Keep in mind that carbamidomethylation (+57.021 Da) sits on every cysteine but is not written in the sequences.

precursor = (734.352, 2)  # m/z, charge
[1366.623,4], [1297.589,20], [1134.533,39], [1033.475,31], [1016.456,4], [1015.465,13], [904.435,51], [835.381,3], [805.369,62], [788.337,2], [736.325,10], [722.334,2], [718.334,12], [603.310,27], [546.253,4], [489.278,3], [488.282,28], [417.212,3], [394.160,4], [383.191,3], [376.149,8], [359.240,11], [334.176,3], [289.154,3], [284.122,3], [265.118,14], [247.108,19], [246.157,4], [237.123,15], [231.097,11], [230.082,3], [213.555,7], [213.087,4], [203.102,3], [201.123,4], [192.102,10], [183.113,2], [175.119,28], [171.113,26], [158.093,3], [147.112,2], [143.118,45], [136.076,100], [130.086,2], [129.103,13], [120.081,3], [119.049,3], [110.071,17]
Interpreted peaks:
ion	m/z
imm. Y	136.076
y7	805.369
y8	904.435
a2	143.118
y10	1134.533
y9	1033.475
y4	488.282
y1	175.119
y5	603.310
b2	171.113
y11	1297.589
internal YT-H2O	247.108
internal YT-CO	237.123
internal YT	265.118
y9-H2O	1015.465
y6	718.334
y3	359.240
internal TE	231.097
internal YTE-H2O	376.149
internal YTE	394.160
y9-NH3	1016.456
internal TE-H2O	213.087
y2	246.157
b5-H2O	546.253
internal TE-CO	203.102
b3	334.176
b4-H2O	417.212
y1-NH3	158.093
y7-NH3	788.337
Peptide matches:
#1 AVYTEVSDDELAR, probability 0.99
Modified residues: none
Matched intensity: 86%
Bond coverage: 11 of 12
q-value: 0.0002
Measured neutral mass: 1466.689 Da
Order not fixed by the main ion series: A1-V2

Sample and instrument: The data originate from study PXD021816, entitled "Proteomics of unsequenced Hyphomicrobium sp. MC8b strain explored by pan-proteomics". Organism: Hyphomicrobium sp. MC8b. Experimental condition: strain: MC8b; material: cells; medium: mineral minimal medium; time: exponential phase; genome: PRJEB40967. Peptides were generated by digestion with trypsin. Which instrument? Q Exactive HF.